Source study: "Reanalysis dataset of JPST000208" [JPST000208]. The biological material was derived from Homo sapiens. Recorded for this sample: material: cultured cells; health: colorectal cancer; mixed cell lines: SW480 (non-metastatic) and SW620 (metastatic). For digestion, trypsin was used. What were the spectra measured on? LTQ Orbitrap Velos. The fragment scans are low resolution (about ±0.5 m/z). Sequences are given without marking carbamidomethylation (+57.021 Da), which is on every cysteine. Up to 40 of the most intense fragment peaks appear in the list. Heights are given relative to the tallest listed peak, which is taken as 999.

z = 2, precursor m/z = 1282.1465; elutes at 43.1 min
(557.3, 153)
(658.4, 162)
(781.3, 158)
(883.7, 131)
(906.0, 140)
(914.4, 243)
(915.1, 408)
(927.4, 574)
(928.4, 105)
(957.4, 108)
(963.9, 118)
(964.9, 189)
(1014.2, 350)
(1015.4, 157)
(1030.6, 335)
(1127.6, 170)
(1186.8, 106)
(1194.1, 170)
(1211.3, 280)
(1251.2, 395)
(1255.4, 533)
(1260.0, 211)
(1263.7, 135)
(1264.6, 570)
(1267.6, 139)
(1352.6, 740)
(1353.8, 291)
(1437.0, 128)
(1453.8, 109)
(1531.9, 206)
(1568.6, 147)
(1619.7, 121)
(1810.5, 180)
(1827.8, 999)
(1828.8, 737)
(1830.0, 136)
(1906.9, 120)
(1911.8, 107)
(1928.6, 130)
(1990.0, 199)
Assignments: 557.3 is y5, 658.4 is y6, 927.4 is y9, 1014.2 is y10, 1127.6 is y11, 1255.4 is y12, 1352.6 is y13, 1453.8 is y14, 1827.8 is y17, 914.4 is y17(2+), 964.9 is y18(2+), 1030.6 is y19(2+), 1211.3 is b11, 1911.8 is y18-17, 1619.7 is b15-17, 928.4 is y9 13C, 1015.4 is y10 13C, 1353.8 is y13 13C, 1828.8 is y17 13C
Peptide candidates:
  SSSLEMTPYNTPQLSPATTPANKK: 0.90
PTMs: none | Chemical formula: C110H179N29O39S | Precursor mass error: +5.8 ppm | Explained intensity: 61% | Bonds covered: 11 of 23 | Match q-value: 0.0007 | Taxon: Homo sapiens | Stretches of unproven order: S1-E5, P8-N10, P16-T18, P20-K24